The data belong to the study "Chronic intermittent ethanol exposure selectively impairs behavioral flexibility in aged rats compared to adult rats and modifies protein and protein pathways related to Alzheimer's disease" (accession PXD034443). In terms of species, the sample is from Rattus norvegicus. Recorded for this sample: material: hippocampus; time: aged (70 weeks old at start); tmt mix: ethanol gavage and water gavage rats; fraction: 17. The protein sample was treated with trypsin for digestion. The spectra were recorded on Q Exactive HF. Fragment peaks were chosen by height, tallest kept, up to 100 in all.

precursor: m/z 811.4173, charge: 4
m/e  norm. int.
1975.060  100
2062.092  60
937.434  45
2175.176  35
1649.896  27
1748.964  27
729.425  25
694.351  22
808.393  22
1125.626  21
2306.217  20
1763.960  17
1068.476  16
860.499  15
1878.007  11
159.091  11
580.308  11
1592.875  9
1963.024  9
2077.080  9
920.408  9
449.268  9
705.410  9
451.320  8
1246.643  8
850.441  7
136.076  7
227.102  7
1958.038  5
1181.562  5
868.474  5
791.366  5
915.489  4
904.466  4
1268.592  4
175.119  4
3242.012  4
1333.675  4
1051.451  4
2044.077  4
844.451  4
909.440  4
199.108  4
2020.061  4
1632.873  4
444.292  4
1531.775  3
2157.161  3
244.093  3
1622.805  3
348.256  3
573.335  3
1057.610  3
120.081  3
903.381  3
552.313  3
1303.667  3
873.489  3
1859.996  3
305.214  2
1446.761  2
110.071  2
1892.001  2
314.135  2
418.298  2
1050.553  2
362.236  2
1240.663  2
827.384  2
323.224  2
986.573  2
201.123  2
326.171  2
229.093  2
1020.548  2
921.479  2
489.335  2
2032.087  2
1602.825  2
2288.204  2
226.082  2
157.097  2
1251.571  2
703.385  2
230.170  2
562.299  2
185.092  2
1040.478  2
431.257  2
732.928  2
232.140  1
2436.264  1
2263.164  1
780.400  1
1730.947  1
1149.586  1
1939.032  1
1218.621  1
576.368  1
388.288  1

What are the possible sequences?
* [+304.2071]-GSMNNEMLSPEVGPVRDPLADGVEVLGR	99%

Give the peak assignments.
y19 (1975.06); y20 (2062.09); b6 (937.43); y21 (2175.18); y16 (1649.90); y17 (1748.96); y7 (729.43); b4 (694.35); b5 (808.39); y11 (1125.63); y22 (2306.22); b7 (1068.48); y18 (1878.01); b3 (580.31); y15 (1592.88); b6-NH3 (920.41); b2 (449.27); y24 3+ (850.44); int. PE (227.10); y19-NH3 (1958.04); b8 (1181.56); b5-NH3 (791.37); y9 (915.49); b9 (1268.59); y1 (175.12); b7-NH3 (1051.45); y20-H2O (2044.08); y8 (844.45); a6 (909.44); int. PE-CO (199.11); y16-NH3 (1632.87); y4 (444.29); y21-H2O (2157.16); int. NE (244.09); y5 (573.34); a3 (552.31); y18-H2O (1860.00); tag ion (305.21); int. SPE (314.14); b1 (362.24); y12 (1240.66); int. LS (201.12); int. PEV (326.17); int. NN (229.09); y22-H2O (2288.20); int. NE-H2O (226.08); int. VG (157.10); b9-NH3 (1251.57); b3-H2O (562.30); int. SP (185.09); a7 (1040.48); b2-H2O (431.26); y2 (232.14); a5 (780.40); y17-H2O (1730.95)

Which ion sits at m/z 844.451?
The identity of the m/z 844.451 peak is y8: the last 8 residues (DGVEVLGR), charge 1+.